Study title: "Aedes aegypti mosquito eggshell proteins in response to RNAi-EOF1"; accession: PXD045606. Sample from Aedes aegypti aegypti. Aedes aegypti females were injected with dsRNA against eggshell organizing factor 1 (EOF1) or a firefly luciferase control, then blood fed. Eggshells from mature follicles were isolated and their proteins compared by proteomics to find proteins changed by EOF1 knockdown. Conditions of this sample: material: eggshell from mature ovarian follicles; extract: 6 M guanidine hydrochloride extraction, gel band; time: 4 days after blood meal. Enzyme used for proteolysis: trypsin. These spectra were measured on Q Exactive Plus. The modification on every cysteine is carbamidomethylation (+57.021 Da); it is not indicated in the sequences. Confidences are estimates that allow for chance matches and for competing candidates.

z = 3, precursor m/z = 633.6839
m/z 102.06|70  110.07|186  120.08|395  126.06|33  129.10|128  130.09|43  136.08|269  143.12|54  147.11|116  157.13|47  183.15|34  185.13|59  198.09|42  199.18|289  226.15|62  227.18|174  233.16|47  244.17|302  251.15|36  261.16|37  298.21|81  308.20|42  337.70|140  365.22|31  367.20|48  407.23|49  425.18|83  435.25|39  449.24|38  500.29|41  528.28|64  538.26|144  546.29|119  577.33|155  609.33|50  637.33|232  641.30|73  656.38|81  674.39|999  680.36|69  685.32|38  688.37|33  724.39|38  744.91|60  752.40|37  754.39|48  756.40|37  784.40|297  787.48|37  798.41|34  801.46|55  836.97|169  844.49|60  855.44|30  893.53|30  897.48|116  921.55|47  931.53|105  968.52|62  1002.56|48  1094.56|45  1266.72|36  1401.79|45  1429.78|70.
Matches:
- ASHELVFLASGIPPLGYK - 0.99
Mods: none
Molecular formula: C90H139N21O24
Mass error: -0.2 ppm
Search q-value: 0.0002
Assignments: 147.11 y1, 367.20 y3, 577.33 y5, 674.39 y6, 337.70 y6++, 787.48 y7, 844.49 y8, 931.53 y9, 1002.56 y10, 425.18 b4, 538.26 b5, 637.33 b6, 784.40 b7, 897.48 b8, 449.24 b8++, 968.52 b9, 528.28 b10++, 129.10 y1-H2O, 130.09 y1-NH3, 1094.56 b11-H2O, 609.33 a6, 756.40 a7, 157.13 internal LA-CO, 185.13 internal LA, 233.16 internal FL-CO, 261.16 internal FL, 308.20 internal IPP, 365.22 internal GIPP, 102.06 E immonium, 110.07 H immonium, 120.08 F immonium, 136.08 Y immonium